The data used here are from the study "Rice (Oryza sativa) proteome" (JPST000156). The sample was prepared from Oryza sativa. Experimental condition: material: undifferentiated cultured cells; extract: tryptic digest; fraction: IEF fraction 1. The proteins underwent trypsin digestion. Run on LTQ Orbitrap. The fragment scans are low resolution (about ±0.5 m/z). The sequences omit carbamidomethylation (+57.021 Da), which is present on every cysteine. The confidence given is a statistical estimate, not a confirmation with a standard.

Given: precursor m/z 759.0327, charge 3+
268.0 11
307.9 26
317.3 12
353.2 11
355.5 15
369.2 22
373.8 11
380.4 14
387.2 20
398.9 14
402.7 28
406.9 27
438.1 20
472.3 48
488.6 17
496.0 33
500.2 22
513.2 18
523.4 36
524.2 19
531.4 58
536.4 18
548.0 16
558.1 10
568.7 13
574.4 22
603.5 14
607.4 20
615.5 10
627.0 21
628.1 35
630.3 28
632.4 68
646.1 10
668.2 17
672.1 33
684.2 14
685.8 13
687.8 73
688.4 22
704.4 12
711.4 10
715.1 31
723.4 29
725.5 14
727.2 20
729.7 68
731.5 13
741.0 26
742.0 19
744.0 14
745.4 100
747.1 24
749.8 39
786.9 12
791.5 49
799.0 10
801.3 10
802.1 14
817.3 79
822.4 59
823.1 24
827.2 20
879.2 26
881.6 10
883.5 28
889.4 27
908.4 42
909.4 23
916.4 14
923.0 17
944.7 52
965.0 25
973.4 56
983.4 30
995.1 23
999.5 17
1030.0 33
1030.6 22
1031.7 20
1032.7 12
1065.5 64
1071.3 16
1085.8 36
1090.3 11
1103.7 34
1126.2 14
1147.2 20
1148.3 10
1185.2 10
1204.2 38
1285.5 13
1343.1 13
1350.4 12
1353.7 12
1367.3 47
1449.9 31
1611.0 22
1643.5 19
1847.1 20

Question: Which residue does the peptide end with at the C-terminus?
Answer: The residue is lysine (K).

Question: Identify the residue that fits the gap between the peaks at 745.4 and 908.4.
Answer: Measured gap 163.0 versus residue mass 163.1: a match to tyrosine (Y).

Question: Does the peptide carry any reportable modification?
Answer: No, there is none to report.

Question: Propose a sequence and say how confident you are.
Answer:
- AGILYDAIDASGGYYICPVEK | very high

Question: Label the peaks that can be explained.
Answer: y4+ (472.3), b5-H2O+ (500.2), y8++ (536.4), b12++ (574.4), y5+ (632.4), y12++ (672.1), b14++ (684.2), b7+ (704.4), y13++ (729.7), y6+ (745.4), y14++ (786.9), b8+ (817.3), y7+ (908.4), y7+ M+1 (909.4), b20++ (1065.5), y8+ (1071.3), b11+ (1090.3)

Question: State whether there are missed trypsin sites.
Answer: Zero.

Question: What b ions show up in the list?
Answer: b7, b8, b11, b12, b14 and b20.

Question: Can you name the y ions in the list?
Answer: y4, y5, y6, y7, y8, y12, y13 and y14.